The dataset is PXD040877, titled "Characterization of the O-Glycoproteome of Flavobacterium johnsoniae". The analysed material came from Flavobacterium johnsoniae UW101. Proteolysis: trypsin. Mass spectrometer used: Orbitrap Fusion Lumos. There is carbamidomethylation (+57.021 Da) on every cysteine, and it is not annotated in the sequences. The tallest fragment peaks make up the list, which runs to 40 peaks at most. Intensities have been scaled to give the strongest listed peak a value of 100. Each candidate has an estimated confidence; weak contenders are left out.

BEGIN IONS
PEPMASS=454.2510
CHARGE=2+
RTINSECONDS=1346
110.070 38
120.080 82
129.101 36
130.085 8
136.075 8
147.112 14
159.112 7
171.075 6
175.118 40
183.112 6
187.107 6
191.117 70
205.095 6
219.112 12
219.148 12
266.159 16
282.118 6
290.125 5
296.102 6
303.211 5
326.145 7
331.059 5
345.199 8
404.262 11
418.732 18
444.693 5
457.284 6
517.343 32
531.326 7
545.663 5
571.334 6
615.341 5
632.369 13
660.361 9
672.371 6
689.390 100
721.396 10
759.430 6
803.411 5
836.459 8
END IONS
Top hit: AFGDITKR
Reliability: 99%
Runners-up: none in contention
Modifications: none
Elemental formula: C40H66N12O12
Mass error: -5.4 ppm
Matched intensity: 62%
Cleavages seen: 7 of 7
Peptide ends: one end was not made by the enzyme
Order taken from the database: none
Labelled peaks:
| m/z | ion |
|---|---|
| 120.080 | immonium F |
| 175.118 | y1 |
| 191.117 | a2 |
| 205.095 | int(FG) |
| 219.112 | b2 |
| 303.211 | y2 |
| 345.199 | y6++ |
| 404.262 | y3 |
| 418.732 | y7++ |
| 517.343 | y4 |
| 615.341 | y5-NH3 |
| 632.369 | y5 |
| 689.390 | y6 |
| 836.459 | y7 |